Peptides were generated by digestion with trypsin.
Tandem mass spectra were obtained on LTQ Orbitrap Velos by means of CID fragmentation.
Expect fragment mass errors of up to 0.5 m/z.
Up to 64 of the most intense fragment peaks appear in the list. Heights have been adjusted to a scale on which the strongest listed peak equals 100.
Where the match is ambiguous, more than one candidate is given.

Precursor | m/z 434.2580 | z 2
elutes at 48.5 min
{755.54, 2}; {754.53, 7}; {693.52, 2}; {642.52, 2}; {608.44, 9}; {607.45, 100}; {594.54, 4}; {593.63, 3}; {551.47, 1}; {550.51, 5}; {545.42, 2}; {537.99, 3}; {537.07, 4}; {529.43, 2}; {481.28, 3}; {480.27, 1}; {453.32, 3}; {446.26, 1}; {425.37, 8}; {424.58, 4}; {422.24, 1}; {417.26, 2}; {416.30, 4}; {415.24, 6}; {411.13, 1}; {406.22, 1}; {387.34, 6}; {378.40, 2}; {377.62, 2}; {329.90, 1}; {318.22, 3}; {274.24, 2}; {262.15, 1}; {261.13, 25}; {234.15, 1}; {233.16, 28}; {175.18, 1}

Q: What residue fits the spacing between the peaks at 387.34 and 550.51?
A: The match is tyrosine (Y): gap 163.17, residue mass 163.06.

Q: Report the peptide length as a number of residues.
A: The peptide has 7 residues.

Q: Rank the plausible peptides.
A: LFGYLVR, probability 99%

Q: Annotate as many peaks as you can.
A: 175.18: y1, 233.16: a2, 261.13: b2, 274.24: y2, 318.22: b3, 387.34: y3, 425.37: p-H2O++, 453.32: a4, 481.28: b4, 550.51: y4, 551.47: y4 isotope, 594.54: b5, 607.45: y5, 608.44: y5 isotope, 754.53: y6, 755.54: y6 isotope

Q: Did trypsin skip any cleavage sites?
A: None present.

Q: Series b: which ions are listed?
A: b2, b3, b4 and b5.

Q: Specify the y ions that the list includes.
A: y1, y2, y3, y4, y5 and y6.